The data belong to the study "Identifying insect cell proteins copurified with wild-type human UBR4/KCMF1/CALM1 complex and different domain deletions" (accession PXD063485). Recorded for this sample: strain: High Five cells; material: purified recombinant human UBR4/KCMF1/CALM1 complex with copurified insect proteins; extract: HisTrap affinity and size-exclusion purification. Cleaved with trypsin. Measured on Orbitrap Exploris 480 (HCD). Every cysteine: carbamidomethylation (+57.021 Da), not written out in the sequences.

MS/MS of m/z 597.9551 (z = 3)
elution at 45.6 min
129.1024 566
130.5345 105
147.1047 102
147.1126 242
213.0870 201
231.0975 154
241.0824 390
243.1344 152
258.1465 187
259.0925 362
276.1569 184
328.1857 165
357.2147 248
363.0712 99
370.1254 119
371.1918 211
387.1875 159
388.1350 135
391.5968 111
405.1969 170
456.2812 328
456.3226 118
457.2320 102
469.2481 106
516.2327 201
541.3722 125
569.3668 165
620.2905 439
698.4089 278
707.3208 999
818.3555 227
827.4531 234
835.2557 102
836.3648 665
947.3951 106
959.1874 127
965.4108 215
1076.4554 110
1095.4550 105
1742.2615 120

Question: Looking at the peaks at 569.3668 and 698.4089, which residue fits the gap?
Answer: The distance between the peaks is 129.0421, which fits the residue mass of glutamate (E), 129.0426.

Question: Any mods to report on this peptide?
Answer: No modification to report.

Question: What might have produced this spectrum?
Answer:
1) LKDVLEEEESSQEEK | 0.99

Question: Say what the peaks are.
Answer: 129.1024 is y1-H2O, 147.1126 is y1, 231.0975 is EE-CO internal, 241.0824 is EE-H2O internal, 243.1344 is LE internal, 258.1465 is y2-H2O, 259.0925 is EE internal, 276.1569 is y2, 328.1857 is DVL internal, 357.2147 is b3, 370.1254 is EEE-H2O internal, 387.1875 is y3-H2O, 388.1350 is EEE internal, 405.1969 is y3, 456.2812 is b4, 457.2320 is DVLE internal, 516.2327 is y4-NH3, 541.3722 is a5, 569.3668 is b5, 620.2905 is y5, 698.4089 is b6, 707.3208 is y6, 818.3555 is y7-H2O, 827.4531 is b7, 836.3648 is y7, 947.3951 is y8-H2O, 965.4108 is y8

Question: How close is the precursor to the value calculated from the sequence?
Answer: Using the theoretical m/z of 597.9547, one obtains an error of +0.7 ppm.

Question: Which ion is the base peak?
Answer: The ion observed at m/z 707.3208 is y6. It represents the last 6 residues (SSQEEK), charge 1+.